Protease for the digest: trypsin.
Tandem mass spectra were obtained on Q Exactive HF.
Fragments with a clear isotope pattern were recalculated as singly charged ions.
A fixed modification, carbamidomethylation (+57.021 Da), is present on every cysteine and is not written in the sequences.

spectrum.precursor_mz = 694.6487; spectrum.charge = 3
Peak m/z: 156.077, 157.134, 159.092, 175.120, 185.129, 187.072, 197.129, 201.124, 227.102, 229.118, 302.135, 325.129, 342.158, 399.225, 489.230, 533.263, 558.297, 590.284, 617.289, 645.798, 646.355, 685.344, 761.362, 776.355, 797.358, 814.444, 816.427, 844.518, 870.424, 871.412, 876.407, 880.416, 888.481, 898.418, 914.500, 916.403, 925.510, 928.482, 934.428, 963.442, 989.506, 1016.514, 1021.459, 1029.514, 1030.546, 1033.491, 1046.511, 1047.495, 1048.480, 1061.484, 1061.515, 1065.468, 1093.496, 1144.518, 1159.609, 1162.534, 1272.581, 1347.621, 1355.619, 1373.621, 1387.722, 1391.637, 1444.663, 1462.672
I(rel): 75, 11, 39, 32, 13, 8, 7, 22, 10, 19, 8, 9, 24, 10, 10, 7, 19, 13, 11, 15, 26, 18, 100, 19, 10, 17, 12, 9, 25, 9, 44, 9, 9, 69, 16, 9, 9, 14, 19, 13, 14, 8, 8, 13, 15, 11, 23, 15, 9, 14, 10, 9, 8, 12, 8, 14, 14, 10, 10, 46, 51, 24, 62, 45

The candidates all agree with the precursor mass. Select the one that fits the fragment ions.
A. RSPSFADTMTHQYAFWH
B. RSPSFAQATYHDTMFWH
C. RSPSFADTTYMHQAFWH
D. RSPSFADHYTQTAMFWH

RSPSFADHYTQTAMFWH, candidate D.

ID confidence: near certain
Peak labels: 156.08 y_1; 159.09 Imm-W; 187.07 int. AD; 342.16 y_2; 489.23 y_3; 645.80 b_11++; 761.36 b_7; 797.36 b_14++; 870.42 a_8; 880.42 b_8-H2O; 898.42 b_8; 1021.46 y_8; 1033.49 a_9; 1061.48 b_9; 1144.52 b_10-H2O; 1162.53 b_10; 1272.58 b_11-H2O; 1373.62 b_12-H2O; 1391.64 b_12; 1444.66 b_13-H2O; 1462.67 b_13